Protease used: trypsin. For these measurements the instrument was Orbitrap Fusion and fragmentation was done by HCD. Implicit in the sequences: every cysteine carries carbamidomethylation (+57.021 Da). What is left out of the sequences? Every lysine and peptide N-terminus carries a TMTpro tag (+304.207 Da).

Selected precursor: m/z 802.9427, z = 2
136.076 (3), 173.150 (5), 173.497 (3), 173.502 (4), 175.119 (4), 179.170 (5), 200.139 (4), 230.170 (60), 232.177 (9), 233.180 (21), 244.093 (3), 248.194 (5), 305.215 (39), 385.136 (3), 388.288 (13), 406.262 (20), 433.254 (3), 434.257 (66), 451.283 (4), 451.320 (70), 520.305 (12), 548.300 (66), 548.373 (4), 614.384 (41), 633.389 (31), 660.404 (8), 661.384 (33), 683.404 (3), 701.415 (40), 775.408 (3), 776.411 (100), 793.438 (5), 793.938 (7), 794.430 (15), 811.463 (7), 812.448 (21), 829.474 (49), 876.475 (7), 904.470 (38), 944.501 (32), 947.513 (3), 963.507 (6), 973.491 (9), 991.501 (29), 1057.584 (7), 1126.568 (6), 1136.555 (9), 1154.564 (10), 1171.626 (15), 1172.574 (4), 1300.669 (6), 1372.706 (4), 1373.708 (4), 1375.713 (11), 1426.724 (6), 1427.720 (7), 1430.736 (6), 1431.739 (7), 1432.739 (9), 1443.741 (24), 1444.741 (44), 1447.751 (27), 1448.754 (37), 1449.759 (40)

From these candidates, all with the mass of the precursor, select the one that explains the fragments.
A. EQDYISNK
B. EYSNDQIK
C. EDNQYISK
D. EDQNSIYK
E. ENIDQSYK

Answer E: ENIDQSYK. b and y ions matched: 4 for A, 4 for B, 4 for C, 6 for D and 14 for E.

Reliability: confident, 99%
Peak labels: {"451.32": "y1", "614.38": "y2", "701.42": "y3", "829.47": "y4", "944.50": "y5", "1057.58": "y6", "1171.63": "y7", "434.26": "b1", "548.30": "b2", "661.38": "b3", "776.41": "b4", "904.47": "b5", "991.50": "b6", "1154.56": "b7", "683.40": "y3-H2O", "811.46": "y4-H2O", "812.45": "y4-NH3", "973.49": "b6-H2O", "1136.56": "b7-H2O", "406.26": "a1", "520.31": "a2", "633.39": "a3", "876.48": "a5", "963.51": "a6", "1126.57": "a7", "793.94": "parent-H2O^2", "794.43": "parent-NH3^2", "244.09": "int(DQ)", "136.08": "imm. Y", "305.22": "cleaved tag"}